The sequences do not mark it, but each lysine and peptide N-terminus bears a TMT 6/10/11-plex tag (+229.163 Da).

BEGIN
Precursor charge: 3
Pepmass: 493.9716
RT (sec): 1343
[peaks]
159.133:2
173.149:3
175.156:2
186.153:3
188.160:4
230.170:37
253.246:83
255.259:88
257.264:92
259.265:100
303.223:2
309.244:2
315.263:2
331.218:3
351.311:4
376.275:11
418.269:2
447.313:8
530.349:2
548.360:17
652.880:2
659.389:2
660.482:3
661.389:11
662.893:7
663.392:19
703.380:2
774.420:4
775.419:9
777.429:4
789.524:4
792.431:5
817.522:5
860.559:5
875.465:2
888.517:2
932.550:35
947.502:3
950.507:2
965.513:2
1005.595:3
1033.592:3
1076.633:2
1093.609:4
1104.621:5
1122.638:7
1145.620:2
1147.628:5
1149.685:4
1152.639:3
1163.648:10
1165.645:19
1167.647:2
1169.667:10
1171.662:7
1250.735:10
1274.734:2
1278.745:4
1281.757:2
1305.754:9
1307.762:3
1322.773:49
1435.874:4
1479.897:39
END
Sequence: TKEDTAK (99%)
Chemical formula: C56[13C]12H117N12[15N]3O20
Backbone bonds with an ion: 6 of 6
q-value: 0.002
Cleavage: one end was not made by the enzyme
Order taken from the database: none
Marked peaks:
376.275 → y1
447.313 → y2
548.360 → y3
663.392 → y4
792.431 → y5
1149.685 → y6
331.218 → b1
817.522 → b3
932.550 → b4
1033.592 → b5
1104.621 → b6
530.349 → y3-H2O
774.420 → y5-H2O
303.223 → a1
660.482 → a2
789.524 → a3
1005.595 → a5
1076.633 → a6
1479.897 → p
230.170 → tag ion

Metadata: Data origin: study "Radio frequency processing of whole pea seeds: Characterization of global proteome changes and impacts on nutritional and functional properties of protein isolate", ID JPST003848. The sample comes from Lathyrus oleraceus subsp. oleraceus. Recorded for this sample: material: seed protein isolate. Proteins were cut into peptides with trypsin. Spectrometer: Q Exactive.